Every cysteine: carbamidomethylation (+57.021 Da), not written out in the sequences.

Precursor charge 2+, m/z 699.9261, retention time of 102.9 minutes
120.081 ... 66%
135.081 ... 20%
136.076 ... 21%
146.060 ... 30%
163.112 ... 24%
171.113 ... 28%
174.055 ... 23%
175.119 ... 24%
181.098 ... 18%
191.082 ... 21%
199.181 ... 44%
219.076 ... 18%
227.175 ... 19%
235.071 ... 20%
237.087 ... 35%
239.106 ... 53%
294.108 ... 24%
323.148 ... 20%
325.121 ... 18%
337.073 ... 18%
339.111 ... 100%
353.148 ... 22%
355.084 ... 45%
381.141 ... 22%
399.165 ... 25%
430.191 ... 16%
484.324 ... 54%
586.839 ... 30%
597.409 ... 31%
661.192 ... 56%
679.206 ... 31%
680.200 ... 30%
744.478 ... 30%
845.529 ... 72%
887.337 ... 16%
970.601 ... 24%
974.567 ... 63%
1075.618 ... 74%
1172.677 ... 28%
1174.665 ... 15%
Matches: {"LLPTETFIPVIR": 0.90}
PTMs: none
Chemical formula: C67H111N15O17
Precursor error: +6.7 ppm
Backbone bonds with an ion: 8 of 11
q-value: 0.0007
Termini: one end was not made by the enzyme
What each peak is: {"120.081": "Imm-F", "175.119": "y1", "199.181": "a2", "227.175": "b2", "484.324": "y4", "586.839": "y10++", "597.409": "y5", "744.478": "y6", "845.529": "y7", "974.567": "y8", "1075.618": "y9", "1172.677": "y10"}

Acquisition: Sample organism: Homo sapiens. Sample conditions: strain: SMS-CTR; material: rhabdomyosarcoma cell line; genotype: HRAS Q61K mutant; extract: multiplexed kinase inhibitor bead enrichment. Proteolysis was carried out with trypsin. The instrument in this experiment was Q Exactive HF; ions were fragmented by HCD.